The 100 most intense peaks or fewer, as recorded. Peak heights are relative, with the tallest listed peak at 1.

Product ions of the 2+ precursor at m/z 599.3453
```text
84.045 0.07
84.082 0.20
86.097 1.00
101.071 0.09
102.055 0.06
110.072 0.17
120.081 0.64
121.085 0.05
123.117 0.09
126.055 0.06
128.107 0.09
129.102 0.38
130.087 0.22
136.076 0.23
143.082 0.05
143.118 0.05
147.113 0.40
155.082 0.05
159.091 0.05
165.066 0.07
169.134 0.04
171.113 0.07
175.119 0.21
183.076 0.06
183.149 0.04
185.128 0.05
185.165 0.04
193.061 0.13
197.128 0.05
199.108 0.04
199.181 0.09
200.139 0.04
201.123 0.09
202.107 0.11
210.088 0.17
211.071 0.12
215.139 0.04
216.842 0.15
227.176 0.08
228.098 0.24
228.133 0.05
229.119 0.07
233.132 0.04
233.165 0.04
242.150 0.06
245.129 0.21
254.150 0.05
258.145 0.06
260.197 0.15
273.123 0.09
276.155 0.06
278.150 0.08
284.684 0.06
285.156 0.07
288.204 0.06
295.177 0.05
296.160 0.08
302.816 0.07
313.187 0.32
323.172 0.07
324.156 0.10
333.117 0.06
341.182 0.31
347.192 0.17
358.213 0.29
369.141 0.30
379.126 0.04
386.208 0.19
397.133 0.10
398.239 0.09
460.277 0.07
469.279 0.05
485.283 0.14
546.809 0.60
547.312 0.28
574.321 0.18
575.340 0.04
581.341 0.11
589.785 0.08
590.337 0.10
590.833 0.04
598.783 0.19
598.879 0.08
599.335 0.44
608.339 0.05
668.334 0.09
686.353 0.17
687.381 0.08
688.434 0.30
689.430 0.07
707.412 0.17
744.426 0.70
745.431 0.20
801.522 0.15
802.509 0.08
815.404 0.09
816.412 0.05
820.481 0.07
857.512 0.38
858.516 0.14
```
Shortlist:
1. [Acetyl]-QGLLGINIAEK (more likely than not, 80%)
Measured neutral mass: 1196.676 Da
Explained peaks: 84.045 (Imm-E-H2O); 84.082 (Imm-K-NH3); 86.097 (Imm-L/I); 101.071 (Imm-Q); 102.055 (Imm-E); 129.102 (y1-H2O); 130.087 (y1-NH3); 143.082 (a1); 147.113 (y1); 210.088 (b2-H2O); 211.071 (b2-NH3); 228.098 (b2); 258.145 (y2-H2O); 276.155 (y2); 285.156 (int. GIN); 313.187 (a3); 323.172 (b3-H2O); 324.156 (b3-NH3); 341.182 (b3); 347.192 (y3); 398.239 (int. LGIN); 460.277 (y4); 574.321 (y5); 590.337 (precursor-H2O 2+); 590.833 (precursor-H2O 2+ 13C); 744.426 (y7); 745.431 (y7 13C); 857.512 (y8); 858.516 (y8 13C)

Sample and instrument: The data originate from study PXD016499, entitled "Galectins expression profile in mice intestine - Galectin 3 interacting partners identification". The sample comes from Mus musculus. Sample conditions: strain: C57BL/6; material: jejunum enterocytes. Proteolysis was carried out with trypsin. Tandem mass spectra were obtained by HCD.